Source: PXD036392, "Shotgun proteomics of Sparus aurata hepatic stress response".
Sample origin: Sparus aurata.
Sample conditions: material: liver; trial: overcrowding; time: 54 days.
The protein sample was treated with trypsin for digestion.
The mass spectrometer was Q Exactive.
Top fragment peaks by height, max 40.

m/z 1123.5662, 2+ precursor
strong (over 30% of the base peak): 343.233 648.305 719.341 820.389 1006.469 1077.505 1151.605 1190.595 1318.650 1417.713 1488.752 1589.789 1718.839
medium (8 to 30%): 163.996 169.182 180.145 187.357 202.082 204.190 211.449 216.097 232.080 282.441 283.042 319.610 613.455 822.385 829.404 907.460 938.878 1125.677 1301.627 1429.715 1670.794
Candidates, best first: {"VNSNLETAVQLAWTAGSNNTR": "99%"}
Modifications: none | Chemical formula: C94H152N30O34 | Calculated monoisotopic mass: 2245.1087 Da | Mass error: +4.1 ppm | Intensity explained: 75% | Bond coverage: 11 of 20 | Order not fixed by the main ion series: V1-L5, G16-R21
Fragment annotation:
* 202.082 = int. NS
* 216.097 = int. NT
* 648.305 = y6+
* 719.341 = y7+
* 820.389 = y8+
* 829.404 = b8+
* 907.460 = y17-H2O++
* 1006.469 = y9+
* 1077.505 = y10+
* 1151.605 = b11-H2O+
* 1190.595 = y11+
* 1301.627 = y12-NH3+
* 1318.650 = y12+
* 1417.713 = y13+
* 1488.752 = y14+
* 1589.789 = y15+
* 1718.839 = y16+